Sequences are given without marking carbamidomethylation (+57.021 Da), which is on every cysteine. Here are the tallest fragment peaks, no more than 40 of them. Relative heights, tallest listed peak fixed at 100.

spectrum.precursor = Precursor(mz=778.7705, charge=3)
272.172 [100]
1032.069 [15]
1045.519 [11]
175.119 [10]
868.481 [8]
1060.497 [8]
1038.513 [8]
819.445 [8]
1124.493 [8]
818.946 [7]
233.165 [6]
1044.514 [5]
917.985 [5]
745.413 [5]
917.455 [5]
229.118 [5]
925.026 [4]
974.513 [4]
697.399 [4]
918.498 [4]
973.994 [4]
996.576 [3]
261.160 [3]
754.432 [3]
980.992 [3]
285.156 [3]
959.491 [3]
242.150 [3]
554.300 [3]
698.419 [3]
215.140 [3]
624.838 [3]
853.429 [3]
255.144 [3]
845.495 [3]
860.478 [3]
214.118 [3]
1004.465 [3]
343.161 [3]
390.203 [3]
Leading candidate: IDNPNKVRPVDQLFVIVDPR (90%)
Chemical formula: C105H172N30O30; Precursor error: +1.8 ppm; Intensity explained: 66%; Cleavages seen: 9 of 19; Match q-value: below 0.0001; Order taken from the database: I1-D2, P4-D11, Q12-L13, V17-D18
Peak identities: y1 (175.119); b2 (229.118); int(LF-28) (233.165); int(QL) (242.150); y2-17 (255.144); int(LF) (261.160); y2 (272.172); b3 (343.161); b11^2 (624.838); y6 (698.419); b13^2 (745.413); b14^2 (818.946); b14^2 isotope (819.445); y7 (845.495); b15^2 (868.481); b16^2 (925.026); y17^2 (996.576); b18^2 (1032.069)

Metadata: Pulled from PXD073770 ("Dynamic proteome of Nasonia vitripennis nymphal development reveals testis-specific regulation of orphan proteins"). Sample species: Nasonia vitripennis. Digestion protease: trypsin. These spectra were measured on Q Exactive HF.